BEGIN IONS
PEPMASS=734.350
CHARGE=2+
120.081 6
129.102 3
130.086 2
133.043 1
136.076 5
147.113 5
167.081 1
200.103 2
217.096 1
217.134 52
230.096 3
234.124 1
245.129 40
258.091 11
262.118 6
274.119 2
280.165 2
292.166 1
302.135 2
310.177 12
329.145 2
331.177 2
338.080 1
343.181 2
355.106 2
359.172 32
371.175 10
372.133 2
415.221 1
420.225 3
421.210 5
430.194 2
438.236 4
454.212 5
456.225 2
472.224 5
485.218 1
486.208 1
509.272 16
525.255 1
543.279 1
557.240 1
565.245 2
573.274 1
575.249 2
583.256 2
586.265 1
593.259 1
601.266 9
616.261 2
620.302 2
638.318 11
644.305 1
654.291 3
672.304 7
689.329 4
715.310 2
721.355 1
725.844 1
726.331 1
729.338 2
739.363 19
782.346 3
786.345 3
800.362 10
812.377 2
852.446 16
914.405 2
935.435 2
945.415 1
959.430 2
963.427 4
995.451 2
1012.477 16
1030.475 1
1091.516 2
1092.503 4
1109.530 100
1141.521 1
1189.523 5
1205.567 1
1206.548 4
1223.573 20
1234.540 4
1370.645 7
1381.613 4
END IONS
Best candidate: PFNPC[Carbamidomethyl]LTEAQYK
How sure: 99%
Mods: carbamidomethylation on C5
Formula: C66H98N16O20S
Explained intensity: 85%
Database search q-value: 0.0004
Precursor neutral mass: 1466.685 Da
Termini: one end was not made by the enzyme
Residues whose order the peaks leave open: none
What each peak is: y9 = 1109.530, a2 = 217.134, b2 = 245.129, b3 = 359.172, y10 = 1223.573, y6 = 739.363, y7 = 852.446, y8 = 1012.477, y4 = 509.272, y2 = 310.177, PC[Carbamidomethyl] internal = 258.091, y5 = 638.318, PC[Carbamidomethyl]L internal = 371.175, PC[Carbamidomethyl]LTE internal = 601.266, PC[Carbamidomethyl]LTEA internal = 672.304, y11 = 1370.645, imm(F) = 120.081, FN internal = 262.118, PC[Carbamidomethyl]LT internal = 472.224, y3-NH3 = 421.210, y1 = 147.113, imm(Y) = 136.076, y3 = 438.236, y9-NH3 = 1092.503, y10-NH3 = 1206.548, y1-H2O = 129.102, y3-H2O = 420.225, PC[Carbamidomethyl]-CO internal = 230.096, b4 = 456.225, y9-H2O = 1091.516, a3 = 331.177, y1-NH3 = 130.086, y8-NH3 = 995.451, AQ internal = 200.103, NPC[Carbamidomethyl] internal = 372.133, TEAQ internal = 430.194, b7-H2O = 812.377, y5-H2O = 620.302, b5 = 616.261, b8 = 959.430, EAQ internal = 329.145, TEA internal = 302.135, b6 = 729.338, y2-H2O = 292.166, y6-H2O = 721.355, imm(C(cam)) = 133.043, p-NH3^2+ = 725.844, LTEA internal = 415.221, NPC[Carbamidomethyl]L internal = 485.218, FN-CO internal = 234.124, y10-H2O = 1205.567, b9 = 1030.475

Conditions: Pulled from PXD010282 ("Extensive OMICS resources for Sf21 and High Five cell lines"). Species listed for the study: Spodoptera frugiperda and Trichoplusia ni. Sample conditions: strain: High Five; material: cells; extract: tryptic peptides, high pH reversed-phase prefractionated; method: MaxQuant Andromeda peak list, HCD FTMS. The enzyme used for digestion was trypsin. Processing: isotope clusters collapsed and converted to charge 1; other peaks left as measured.